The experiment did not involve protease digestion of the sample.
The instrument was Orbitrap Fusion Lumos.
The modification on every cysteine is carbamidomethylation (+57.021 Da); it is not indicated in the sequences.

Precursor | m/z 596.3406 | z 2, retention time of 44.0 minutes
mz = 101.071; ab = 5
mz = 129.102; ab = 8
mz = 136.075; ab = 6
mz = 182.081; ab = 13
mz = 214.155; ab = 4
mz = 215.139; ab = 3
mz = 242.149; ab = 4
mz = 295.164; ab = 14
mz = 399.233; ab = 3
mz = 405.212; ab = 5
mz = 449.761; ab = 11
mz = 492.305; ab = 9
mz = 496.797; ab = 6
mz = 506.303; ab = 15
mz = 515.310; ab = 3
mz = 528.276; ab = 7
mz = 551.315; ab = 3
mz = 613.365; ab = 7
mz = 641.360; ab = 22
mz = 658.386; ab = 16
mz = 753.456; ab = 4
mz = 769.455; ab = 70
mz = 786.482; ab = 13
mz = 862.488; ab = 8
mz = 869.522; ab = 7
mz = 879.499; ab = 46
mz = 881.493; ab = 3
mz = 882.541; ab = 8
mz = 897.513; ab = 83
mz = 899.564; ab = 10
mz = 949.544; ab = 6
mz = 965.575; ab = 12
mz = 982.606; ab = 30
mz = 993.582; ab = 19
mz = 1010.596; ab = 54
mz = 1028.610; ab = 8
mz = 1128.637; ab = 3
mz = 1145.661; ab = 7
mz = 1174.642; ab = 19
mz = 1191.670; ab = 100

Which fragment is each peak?
Imm-Q 101.071 | Imm-Y 136.075 | y1+ 182.081 | int(QL-CO) 214.155 | a2+ 215.139 | int(QL) 242.149 | y2+ 295.164 | b3+ 399.233 | y3-H2O+ 405.212 | b8-H2O++ 496.797 | b4+ 528.276 | y4+ 551.315 | a5+ 613.365 | b5+ 641.360 | b6+ 769.455 | a7+ 869.522 | b7-H2O+ 879.499 | b7+ 897.513 | y7+ 949.544 | a8+ 982.606 | b8+ 1010.596 | prec+ 1191.670

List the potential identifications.
LERELKQLY 99%

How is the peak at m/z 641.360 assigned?
mz=641.360; ion=b5+; description=the first 5 residues (LEREL), charge 1+

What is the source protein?
Actin-related protein 2 (ACTR2, P61160, Homo sapiens), residues 317 to 325.

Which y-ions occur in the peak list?
y1, y2, y4 and y7.